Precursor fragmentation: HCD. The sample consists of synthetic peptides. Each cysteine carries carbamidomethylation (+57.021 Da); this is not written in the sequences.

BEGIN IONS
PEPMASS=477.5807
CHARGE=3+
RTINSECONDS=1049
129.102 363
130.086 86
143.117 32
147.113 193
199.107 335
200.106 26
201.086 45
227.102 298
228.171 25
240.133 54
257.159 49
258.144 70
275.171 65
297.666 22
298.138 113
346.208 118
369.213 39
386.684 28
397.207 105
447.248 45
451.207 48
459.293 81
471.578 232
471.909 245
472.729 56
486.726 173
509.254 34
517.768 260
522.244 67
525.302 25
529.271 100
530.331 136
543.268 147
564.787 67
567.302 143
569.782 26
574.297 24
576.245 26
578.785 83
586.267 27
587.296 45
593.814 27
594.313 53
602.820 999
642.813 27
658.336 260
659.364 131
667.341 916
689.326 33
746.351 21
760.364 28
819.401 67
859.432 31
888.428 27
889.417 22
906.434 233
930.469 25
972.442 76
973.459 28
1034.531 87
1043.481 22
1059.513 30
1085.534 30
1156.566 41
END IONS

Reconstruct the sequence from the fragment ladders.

Precursor neutral mass is 1429.720 Da (m/z 477.5807, charge state 3+).

Start at 19.018 (water plus a proton) and follow the y series from the C-terminus:
y1 147.113: +128.095 = K
y2 275.171: +128.058 = Q
y3 346.208: +71.037 = A
y4 459.293: +113.085 = L/I
y5 530.331: +71.038 = A
y7 819.401: +289.070 = a gap that fits C(+57.02) + E (order open)
y8 906.434: +87.033 = S
y9 1034.531: +128.097 = K
MH+ - last y ion: 396.20 = an unresolved gap

Series: b; read from: N-terminus; start: a proton (1.007):
b2 227.102: +226.095 = a gap that fits E + P (order open)
b3 298.138: +71.036 = A
b4 397.207: +99.069 = V
b5 525.302: +128.095 = K
b ion 972.442: +447.140 = an unresolved gap
b ion 1085.534: +113.092 = L/I
b ion 1156.566: +71.032 = A
Taking water and the last b ion from MH+ leaves 256.15 = a gap that fits K + Q (order open)

These singly charged ions give only part of the sequence: [gap 226.095]AVKS[gap 289.070]ALAQK. L stands for leucine or isoleucine, which have the same mass.

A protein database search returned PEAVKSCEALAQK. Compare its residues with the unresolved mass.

PE weighs 226.095, for the gap of 226.095.
C(+57.02)E weighs 289.073, for the gap of 289.070.
Peptide mass: 1429.724 Da (calculated).

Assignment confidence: 0.99
Fragment assignments: {"y1-H2O": 129.102, "y1-NH3": 130.086, "y1": 147.113, "a2": 199.107, "internal EA": 201.086, "b2": 227.102, "internal VK": 228.171, "y2-H2O": 257.159, "y2-NH3": 258.144, "y2": 275.171, "b6-H2O++": 297.666, "b3": 298.138, "y3": 346.208, "a4": 369.213, "b7++": 386.684, "b4": 397.207, "b8++": 451.207, "y4": 459.293, "precursor-H2O+++": 471.578, "precursor-NH3+++": 471.909, "b9++": 486.726, "y9-NH3++": 509.254, "y9++": 517.768, "b5": 525.302, "y5": 530.331, "b10++": 543.268, "y10++": 567.302, "b11-H2O++": 569.782, "b11++": 578.785, "y11-H2O++": 593.814, "y11-NH3++": 594.313, "y11++": 602.820, "b12++": 642.813, "y12-H2O++": 658.336, "y12++": 667.341, "y7": 819.401, "y8-H2O": 888.428, "y8": 906.434, "b9": 972.442, "y9": 1034.531, "b10": 1085.534, "b11": 1156.566}